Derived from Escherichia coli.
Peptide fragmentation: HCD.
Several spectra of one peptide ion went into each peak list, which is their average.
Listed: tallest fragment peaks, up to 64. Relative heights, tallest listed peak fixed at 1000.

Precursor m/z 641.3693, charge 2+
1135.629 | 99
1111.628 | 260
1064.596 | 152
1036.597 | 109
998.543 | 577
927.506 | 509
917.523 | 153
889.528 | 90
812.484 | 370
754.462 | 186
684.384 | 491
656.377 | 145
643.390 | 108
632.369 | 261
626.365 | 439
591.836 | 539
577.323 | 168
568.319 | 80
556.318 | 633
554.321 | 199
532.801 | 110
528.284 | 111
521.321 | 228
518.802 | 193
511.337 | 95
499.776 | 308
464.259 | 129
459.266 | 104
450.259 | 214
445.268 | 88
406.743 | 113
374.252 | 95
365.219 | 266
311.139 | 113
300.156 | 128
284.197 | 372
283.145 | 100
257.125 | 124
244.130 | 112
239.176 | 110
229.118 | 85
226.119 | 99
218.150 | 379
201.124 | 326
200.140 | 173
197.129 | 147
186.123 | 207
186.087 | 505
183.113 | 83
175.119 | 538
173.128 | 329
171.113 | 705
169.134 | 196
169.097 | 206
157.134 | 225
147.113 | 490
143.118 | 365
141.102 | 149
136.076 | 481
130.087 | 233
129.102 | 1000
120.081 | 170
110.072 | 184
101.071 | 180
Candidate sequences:
1) VALADKYFAKR [0.98]
PTMs: none
Elemental formula: C60H96N16O15
Monoisotopic mass: 1280.7241 Da
Matched intensity: 48%
Cleavages seen: 9 of 10
Protein's organism: Escherichia coli
Assigned peaks: y1 at 175.119, y3 at 374.252, y4 at 521.321, y5 at 684.384, y6 at 812.484, y6^2 at 406.743, y7 at 927.506, y7^2 at 464.259, y8 at 998.543, y8^2 at 499.776, y9 at 1111.628, y9^2 at 556.318, y10^2 at 591.836, b2 at 171.113, b3 at 284.197, a2 at 143.118, parent-H2O^2 at 632.369, internal AK at 200.140, internal DK at 244.130, internal YF-CO at 283.145, internal LAD at 300.156, internal YF at 311.139, F immonium at 120.081, Y immonium at 136.076